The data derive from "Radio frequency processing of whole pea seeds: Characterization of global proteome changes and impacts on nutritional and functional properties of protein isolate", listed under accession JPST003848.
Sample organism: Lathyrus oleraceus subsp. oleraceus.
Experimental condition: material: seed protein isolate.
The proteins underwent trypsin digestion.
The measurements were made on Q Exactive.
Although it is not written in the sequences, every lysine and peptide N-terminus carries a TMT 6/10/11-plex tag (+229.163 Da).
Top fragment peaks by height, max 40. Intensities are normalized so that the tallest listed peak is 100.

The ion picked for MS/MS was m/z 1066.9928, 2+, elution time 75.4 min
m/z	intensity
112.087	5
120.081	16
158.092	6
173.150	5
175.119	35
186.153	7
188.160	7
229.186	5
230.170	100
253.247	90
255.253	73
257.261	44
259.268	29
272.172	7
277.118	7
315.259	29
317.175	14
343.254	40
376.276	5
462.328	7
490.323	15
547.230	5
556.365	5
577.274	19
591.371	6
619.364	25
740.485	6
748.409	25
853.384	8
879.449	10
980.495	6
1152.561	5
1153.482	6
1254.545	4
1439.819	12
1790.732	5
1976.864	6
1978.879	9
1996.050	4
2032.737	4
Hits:
1. LFEEMTGNEFESWER: secure, 99%
Molecular formula: C92[13C]4H138N21[15N]O31S | Calculated monoisotopic mass: 2131.9724 Da | Cleavages seen: 9 of 14 | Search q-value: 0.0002 | Observed mass: 2131.971 Da
Annotation: 230.17 [tag ion]; 343.25 [b1]; 175.12 [y1]; 315.26 [a1]; 619.36 [b3]; 748.41 [b4]; 577.27 [y4]; 120.08 [imm(F)]; 490.32 [b2]; 879.45 [b5]; 853.38 [y6]; 462.33 [a2]; 591.37 [a3]; 158.09 [y1-NH3]; 1153.48 [y9]; 980.50 [b6]; 1790.73 [y14]; 112.09 [imm(R-NH3)]; 1254.55 [y10]